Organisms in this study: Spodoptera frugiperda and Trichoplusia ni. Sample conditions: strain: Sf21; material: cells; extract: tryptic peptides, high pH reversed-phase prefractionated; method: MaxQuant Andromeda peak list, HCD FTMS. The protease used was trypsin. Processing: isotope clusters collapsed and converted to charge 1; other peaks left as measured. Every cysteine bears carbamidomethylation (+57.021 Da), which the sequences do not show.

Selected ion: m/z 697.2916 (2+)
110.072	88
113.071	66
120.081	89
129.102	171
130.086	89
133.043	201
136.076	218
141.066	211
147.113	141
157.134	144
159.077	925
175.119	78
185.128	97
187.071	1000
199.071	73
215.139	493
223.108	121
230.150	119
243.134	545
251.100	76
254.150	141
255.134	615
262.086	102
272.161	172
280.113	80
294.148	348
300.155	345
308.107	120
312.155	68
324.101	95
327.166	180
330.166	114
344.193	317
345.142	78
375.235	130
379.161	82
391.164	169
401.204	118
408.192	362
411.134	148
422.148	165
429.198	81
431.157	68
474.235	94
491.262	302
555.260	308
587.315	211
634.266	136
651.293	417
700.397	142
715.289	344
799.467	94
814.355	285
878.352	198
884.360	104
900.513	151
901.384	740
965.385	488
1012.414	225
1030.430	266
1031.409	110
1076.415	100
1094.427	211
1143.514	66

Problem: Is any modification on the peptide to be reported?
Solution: Yes. Modification(s): deamidation on N1 and oxidation on M10.

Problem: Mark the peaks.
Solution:
- immonium F, 120.081
- y1-H2O, 129.102
- y1-NH3, 130.086
- immonium C(cam), 133.043
- immonium Y, 136.076
- y1, 147.113
- a2, 159.077
- b2, 187.071
- y2-CH4SO, 230.150
- a3, 272.161
- y2, 294.148
- b3, 300.155
- int(LES-H2O), 312.155
- int(LES), 330.166
- y3-CH4SO, 344.193
- y3-NH3, 391.164
- a4, 401.204
- y3, 408.192
- int(SYC), 411.134
- int(CFN), 422.148
- b4, 429.198
- y4-CH4SO, 491.262
- y4, 555.260
- y5-CH4SO, 651.293
- y5, 715.289
- y6-CH4SO, 814.355
- y6, 878.352
- y7-CH4SO, 901.384
- y7, 965.385
- y8-CH4SO, 1030.430
- y8-H2O, 1076.415
- y8, 1094.427
- y9-CH4SO, 1143.514

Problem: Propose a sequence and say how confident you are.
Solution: N(+0.98)ALESYCFNM(+15.99)K
Assignment confidence: firm, 98%